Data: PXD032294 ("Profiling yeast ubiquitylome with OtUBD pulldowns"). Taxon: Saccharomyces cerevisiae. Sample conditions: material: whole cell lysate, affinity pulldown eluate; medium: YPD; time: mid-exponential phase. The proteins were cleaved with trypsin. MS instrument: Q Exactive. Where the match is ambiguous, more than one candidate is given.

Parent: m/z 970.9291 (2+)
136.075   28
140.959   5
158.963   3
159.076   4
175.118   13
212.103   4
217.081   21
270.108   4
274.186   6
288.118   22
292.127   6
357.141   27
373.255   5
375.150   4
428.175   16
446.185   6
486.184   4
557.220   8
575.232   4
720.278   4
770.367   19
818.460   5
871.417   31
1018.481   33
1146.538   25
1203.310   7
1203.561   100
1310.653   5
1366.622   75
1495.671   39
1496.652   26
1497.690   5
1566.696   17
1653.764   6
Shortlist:
- TDASAEYGQFTTC[Methylthio]FVVR (prob. 99%)
Monoisotopic mass: 1939.8444 Da; Error: -0.4 ppm; Bond coverage: 13 of 16; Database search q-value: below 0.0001; Protein match: Protein PBDC1 homolog (YPL225W, Q08971); Measured neutral mass: 1939.844 Da
Peak labels:
1203.56 → y10
1366.62 → y11
1495.67 → y12
1018.48 → y8
871.42 → y7
136.08 → Y immonium
357.14 → b4-H2O
1146.54 → y9
288.12 → b3
217.08 → b2
770.37 → y6
1566.70 → y13
428.18 → b5-H2O
175.12 → y1
557.22 → b6-H2O
274.19 → y2
446.19 → b5
373.26 → y3
720.28 → b7-H2O
575.23 → b6
375.15 → b4
159.08 → internal AS
270.11 → b3-H2O